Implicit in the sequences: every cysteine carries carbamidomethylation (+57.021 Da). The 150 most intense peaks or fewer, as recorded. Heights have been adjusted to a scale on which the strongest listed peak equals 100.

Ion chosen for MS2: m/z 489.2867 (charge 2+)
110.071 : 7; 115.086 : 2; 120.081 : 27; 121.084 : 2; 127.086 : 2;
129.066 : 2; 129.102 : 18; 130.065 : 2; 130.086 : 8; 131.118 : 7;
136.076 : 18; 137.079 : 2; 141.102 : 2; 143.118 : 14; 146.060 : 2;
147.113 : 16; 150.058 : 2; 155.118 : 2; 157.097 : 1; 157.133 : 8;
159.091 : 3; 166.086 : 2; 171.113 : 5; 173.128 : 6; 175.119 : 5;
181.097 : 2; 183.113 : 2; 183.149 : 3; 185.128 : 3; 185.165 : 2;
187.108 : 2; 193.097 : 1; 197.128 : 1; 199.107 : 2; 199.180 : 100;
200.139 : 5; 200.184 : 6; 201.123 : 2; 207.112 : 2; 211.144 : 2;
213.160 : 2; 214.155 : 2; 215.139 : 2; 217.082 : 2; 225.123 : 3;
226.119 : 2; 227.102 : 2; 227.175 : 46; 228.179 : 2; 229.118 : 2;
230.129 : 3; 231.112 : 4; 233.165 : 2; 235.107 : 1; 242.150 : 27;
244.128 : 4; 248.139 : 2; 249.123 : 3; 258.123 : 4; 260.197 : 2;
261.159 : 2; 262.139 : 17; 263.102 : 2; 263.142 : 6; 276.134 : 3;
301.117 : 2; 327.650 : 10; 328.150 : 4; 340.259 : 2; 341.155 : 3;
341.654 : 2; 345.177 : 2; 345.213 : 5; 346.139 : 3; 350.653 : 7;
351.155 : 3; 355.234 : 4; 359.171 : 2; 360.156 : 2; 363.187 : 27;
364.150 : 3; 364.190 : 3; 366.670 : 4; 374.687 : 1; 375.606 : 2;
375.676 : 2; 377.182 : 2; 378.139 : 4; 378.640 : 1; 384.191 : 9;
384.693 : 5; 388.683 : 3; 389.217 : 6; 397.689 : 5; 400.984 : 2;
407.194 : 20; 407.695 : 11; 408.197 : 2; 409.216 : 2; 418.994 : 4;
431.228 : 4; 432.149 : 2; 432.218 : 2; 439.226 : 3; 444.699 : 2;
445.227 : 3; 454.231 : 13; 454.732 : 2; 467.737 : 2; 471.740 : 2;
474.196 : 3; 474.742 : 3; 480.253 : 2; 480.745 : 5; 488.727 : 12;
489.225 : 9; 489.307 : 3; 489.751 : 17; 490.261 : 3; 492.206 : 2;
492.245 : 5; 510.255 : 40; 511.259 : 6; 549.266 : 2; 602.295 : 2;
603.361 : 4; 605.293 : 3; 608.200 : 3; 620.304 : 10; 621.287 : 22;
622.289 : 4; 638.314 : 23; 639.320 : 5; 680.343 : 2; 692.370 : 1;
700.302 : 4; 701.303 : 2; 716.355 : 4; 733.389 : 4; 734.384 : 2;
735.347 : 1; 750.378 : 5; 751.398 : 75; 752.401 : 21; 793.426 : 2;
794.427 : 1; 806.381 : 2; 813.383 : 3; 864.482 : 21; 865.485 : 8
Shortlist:
#1 LLLQFTDK (prob. 0.99)
Modifications: none; Elemental formula: C46H76N10O13; Theoretical neutral mass: 976.5593 Da; Matched intensity: 60%; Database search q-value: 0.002; Observed mass: 976.559 Da; Cleavage: one end was not made by the enzyme; Stretches of unproven order: none
Fragment ions:
immonium F 120.081
immonium F 13C 121.084
y1-H2O 129.102
y1-NH3 130.086
y1 147.113
a2 199.180
a2 13C 200.184
internal-LQ-CO 214.155
internal-TD 217.082
b2 227.175
b2 13C 228.179
internal-FT-H2O 231.112
internal-LQ 242.150
y2-H2O 244.128
internal-QF-CO 248.139
internal-FT 249.123
y2 262.139
y2 13C 263.142
internal-QF 276.134
b3 340.259
y3-H2O 345.177
internal-FTD-H2O 346.139
internal-LLQ 355.234
internal-QFT-H2O 359.171
y3 363.187
internal-FTD 364.150
y3 13C 364.190
internal-QFT 377.182
internal-LQF 389.217
internal-QFTD 492.206
y4-H2O 492.245
y4 510.255
y4 13C 511.259
y5-H2O 620.304
y5-NH3 621.287
y5-NH3 13C 622.289
y5 638.314
y5 13C 639.320
y6-H2O 733.389
y6 751.398
y6 13C 752.401
y7 864.482
y7 13C 865.485

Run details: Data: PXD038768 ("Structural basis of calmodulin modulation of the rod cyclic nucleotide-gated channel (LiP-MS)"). Source organism: Bos taurus. Sample details: material: rod outer segment membranes. Proteolysis was carried out with trypsin. Instrument and fragmentation method: Orbitrap Exploris 480, HCD.